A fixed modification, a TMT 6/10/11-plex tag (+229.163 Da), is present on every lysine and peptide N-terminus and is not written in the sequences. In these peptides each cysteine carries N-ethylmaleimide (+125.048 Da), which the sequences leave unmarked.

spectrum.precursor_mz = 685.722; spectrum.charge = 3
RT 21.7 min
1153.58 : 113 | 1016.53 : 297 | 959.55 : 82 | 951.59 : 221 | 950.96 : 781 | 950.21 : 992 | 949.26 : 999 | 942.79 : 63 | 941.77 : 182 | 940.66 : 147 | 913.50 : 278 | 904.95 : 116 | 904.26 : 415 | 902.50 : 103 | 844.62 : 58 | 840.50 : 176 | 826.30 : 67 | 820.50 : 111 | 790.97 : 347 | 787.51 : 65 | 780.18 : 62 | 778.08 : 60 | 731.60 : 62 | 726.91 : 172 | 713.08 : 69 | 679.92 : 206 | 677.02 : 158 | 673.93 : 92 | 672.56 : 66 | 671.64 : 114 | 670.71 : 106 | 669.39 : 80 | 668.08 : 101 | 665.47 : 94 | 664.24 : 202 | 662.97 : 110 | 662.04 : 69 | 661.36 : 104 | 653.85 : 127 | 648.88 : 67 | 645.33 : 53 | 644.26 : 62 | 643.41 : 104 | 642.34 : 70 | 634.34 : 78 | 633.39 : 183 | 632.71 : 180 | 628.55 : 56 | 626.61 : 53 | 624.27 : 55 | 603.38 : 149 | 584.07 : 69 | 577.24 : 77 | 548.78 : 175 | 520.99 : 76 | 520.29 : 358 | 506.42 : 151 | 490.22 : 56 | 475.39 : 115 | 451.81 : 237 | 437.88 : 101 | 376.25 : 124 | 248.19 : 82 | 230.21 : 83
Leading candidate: WKEHGCQQVK
Estimated confidence: 99%
Mods: only the fixed ones
Molecular formula: C84[13C]12H150N21[15N]3O23S
Calculated mass: 2054.1340 Da
Share of listed intensity explained: 30%
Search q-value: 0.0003
Taxon: Mus musculus
Ion assignments: 376.25 [y1] | 475.39 [y2] | 603.38 [y3] | 731.60 [y4] | 959.55 [y5] | 1016.53 [y6] | 1153.58 [y7] | 577.24 [y7²⁺] | 820.50 [y9²⁺] | 902.50 [b3] | 451.81 [b3²⁺] | 520.29 [b4²⁺] | 548.78 [b5²⁺] | 662.97 [b6²⁺] | 726.91 [b7²⁺] | 790.97 [b8²⁺] | 840.50 [b9²⁺] | 653.85 [b6-H2O²⁺] | 679.92 [precursor-H2O³⁺]

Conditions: The sample was sourced from Mus musculus. The study developed a mass spectrometric method to detect selenium incorporated into proteins in place of sulfur, focusing on thermogenic adipose tissue in mice. It examined facultative selenocysteine incorporation at cysteine sites such as UCP1 C253 and the effect of dietary selenium supplementation. Enzymatic digestion was performed using trypsin. Peptides were fragmented with CID and the spectra were recorded on LTQ Orbitrap Velos. Low-resolution MS/MS; allow 0.5 m/z on fragment masses.